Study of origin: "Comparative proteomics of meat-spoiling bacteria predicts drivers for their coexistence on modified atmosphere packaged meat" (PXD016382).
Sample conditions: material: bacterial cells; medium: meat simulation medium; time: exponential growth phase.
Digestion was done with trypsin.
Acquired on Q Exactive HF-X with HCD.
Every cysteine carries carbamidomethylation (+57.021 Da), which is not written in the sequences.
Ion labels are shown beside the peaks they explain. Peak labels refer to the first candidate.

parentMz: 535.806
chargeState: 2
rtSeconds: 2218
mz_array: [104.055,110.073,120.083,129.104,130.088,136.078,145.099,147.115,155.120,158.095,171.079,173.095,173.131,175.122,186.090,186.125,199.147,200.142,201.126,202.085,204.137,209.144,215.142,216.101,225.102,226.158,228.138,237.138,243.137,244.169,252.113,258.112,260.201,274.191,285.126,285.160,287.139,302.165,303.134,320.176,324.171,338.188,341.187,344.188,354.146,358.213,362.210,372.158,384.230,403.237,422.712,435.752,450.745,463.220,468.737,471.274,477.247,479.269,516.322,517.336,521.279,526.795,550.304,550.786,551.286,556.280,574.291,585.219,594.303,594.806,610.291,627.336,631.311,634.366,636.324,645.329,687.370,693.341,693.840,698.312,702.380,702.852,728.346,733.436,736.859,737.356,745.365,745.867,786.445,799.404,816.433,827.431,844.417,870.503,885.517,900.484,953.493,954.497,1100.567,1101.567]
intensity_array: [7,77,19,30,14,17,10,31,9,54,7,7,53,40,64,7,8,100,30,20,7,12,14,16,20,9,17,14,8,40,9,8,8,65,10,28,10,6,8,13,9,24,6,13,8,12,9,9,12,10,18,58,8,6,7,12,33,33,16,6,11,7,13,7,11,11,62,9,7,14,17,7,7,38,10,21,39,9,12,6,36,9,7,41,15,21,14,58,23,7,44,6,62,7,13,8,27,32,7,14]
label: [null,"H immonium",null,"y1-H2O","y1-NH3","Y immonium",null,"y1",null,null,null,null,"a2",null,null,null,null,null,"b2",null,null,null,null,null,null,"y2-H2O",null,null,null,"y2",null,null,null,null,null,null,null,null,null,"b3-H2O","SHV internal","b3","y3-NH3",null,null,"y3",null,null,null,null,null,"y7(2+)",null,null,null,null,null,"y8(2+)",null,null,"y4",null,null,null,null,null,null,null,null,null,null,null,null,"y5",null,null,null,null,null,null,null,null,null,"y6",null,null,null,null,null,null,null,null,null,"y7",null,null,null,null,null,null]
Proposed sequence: ISHVLYNPK
Estimated probability: 90%
Lower-ranked matches: none
Modified residues: none
Bonds covered: 8 of 8
Organism: Brochothrix thermosphacta
Precursor neutral mass: 1069.597 Da